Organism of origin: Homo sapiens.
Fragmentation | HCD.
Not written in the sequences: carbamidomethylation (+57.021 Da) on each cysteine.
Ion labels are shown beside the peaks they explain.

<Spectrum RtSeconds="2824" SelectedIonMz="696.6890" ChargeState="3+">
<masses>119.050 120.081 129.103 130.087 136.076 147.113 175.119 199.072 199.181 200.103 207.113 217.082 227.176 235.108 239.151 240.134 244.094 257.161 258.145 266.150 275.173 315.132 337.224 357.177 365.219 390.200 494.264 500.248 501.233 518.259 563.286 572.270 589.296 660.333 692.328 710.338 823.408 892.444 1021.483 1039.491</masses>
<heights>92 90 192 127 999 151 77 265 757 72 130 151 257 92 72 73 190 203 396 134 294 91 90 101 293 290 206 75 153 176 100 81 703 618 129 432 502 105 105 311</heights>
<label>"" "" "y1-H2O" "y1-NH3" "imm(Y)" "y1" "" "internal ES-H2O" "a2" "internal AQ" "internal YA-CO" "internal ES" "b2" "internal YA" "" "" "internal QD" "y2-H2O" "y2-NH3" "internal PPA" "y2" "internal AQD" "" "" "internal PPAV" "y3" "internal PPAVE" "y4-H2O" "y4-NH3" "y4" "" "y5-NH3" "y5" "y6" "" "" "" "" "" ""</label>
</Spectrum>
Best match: ILPPAVESELSEYAAQDQK
ID confidence: good
PTMs: none | Molecular formula: C92H146N22O33 | Bonds covered: 7 of 18 | Protein: CDK2-associated and cullin domain-containing protein 1 (CACUL1, Q86Y37) | Precursor neutral mass: 2087.045 Da | Residues the ladder does not order: P3-Y13